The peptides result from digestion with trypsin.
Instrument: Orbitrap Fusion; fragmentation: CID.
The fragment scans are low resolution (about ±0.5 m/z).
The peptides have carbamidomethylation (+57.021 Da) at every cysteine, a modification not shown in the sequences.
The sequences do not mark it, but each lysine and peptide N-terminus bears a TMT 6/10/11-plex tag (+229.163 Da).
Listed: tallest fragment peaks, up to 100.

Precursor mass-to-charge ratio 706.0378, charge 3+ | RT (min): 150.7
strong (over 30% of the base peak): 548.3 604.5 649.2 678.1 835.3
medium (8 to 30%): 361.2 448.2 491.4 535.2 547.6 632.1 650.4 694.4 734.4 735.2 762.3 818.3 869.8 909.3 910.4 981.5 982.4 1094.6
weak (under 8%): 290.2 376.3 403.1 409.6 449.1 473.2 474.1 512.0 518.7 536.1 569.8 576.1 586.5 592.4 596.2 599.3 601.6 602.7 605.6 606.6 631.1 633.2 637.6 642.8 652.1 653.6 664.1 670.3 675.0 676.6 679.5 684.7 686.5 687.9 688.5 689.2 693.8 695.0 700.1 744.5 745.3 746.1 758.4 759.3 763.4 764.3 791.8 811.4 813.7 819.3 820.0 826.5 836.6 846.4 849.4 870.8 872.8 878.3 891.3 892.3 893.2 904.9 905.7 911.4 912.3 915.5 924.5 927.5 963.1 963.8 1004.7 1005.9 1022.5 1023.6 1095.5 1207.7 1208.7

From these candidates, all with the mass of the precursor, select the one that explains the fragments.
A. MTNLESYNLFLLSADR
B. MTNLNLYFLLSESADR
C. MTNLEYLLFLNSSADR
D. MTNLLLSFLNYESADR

Candidate C. Per candidate, the matched b and y ions number 9 for A, 7 for B, 16 for C and 8 for D.

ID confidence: high
Ion assignments: y(2) (290.2), y(3) or b(1) (361.2), y(4) (448.2), y(4)+i (449.1), b(6)(2+) (491.4), y(5) (535.2), y(5)+i (536.1), a(3) (548.3), b(8)(2+) (604.5), y(6) (649.2), y(6)+i (650.4), b(9)(2+) (678.1), b(10)(2+) (734.4), y(7)-NH3 (745.3), y(7) (762.3), y(7)+i (763.4), b(5) (818.3), b(5)+i (819.3), b(12)(2+) (835.3), y(8) (909.3), y(8)+i (910.4), b(6) (981.5), b(6)+i (982.4), y(9) (1022.5), y(9)+i (1023.6), b(7) (1094.6), b(7)+i (1095.5), b(8) (1207.7)